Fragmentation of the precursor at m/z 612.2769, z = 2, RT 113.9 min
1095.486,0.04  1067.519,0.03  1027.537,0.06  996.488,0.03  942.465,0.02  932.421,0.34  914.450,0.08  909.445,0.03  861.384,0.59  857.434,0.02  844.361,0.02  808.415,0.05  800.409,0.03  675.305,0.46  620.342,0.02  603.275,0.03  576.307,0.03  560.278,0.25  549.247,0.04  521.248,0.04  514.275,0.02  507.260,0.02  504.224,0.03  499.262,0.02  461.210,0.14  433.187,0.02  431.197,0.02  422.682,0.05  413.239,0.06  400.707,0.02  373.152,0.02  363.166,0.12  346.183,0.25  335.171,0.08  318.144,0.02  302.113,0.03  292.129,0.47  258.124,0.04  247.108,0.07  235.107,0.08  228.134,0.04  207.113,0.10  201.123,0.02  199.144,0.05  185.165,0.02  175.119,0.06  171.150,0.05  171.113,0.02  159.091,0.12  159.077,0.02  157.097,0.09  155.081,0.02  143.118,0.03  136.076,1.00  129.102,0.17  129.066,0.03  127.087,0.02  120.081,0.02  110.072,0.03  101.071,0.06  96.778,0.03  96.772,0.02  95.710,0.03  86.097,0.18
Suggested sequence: GAYAWDVDGNR 99%
Mods: none
Calculated monoisotopic mass: 1222.5367 Da
Precursor mass error: +2.1 ppm
Observed mass: 1222.539 Da
Fragment matches: 136.076 -> immonium Y; 861.384 -> y7; 292.129 -> b3; 675.305 -> y6; 932.421 -> y8; 346.183 -> y3; 560.278 -> y5; 461.210 -> y4; 363.166 -> b4; 159.091 -> immonium W; 207.113 -> AY-CO internal; 335.171 -> a4; 235.107 -> AY internal; 175.119 -> y1; 101.071 -> a2; 422.682 -> y7-NH3++; 1095.486 -> y9; 521.248 -> a5; 549.247 -> b5; 258.124 -> AW internal; 129.066 -> b2; 603.275 -> p-H2O++; 302.113 -> WD internal; 844.361 -> y7-NH3; 373.152 -> AWD internal; 431.197 -> y7++

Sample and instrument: Peptides were generated by digestion with trypsin. MS2 spectra: HCD, acquired on Q Exactive.